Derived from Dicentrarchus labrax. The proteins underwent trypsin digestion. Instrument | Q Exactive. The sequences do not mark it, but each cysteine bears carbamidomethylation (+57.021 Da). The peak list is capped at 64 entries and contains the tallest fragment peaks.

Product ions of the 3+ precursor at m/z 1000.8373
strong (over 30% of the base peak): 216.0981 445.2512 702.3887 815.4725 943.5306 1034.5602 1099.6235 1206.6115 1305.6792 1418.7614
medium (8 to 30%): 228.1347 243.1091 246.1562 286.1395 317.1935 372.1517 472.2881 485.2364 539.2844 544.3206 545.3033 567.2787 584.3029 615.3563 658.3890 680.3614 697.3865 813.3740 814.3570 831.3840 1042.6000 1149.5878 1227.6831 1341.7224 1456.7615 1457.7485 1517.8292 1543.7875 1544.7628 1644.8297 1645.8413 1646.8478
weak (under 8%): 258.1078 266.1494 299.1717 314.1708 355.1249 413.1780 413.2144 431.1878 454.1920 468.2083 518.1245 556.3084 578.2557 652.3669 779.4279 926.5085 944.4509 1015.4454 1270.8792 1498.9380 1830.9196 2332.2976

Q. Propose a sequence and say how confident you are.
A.
- SQNTSLEAIVQNATSDNQGVQLSAVQAAR (confident)

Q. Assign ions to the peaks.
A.
246.1562: y2
317.1935: y3
445.2512: y4
544.3206: y5
615.3563: y6
702.3887: y7
815.4725: y8
943.5306: y9
1042.6000: y10
1099.6235: y11
1227.6831: y12
1341.7224: y13
1456.7615: y14
1543.7875: y15
1644.8297: y16
216.0981: b2
431.1878: b4
831.3840: b8
1544.7628: b15
926.5085: y9-NH3
413.1780: b4-H2O
813.3740: b8-H2O
814.3570: b8-NH3
228.1347: internal-VQ
243.1091: internal-QN
299.1717: internal-AVQ
314.1708: internal-LEA
413.2144: internal-VQNA
1645.8413: y16 M+1
1646.8478: y16 M+2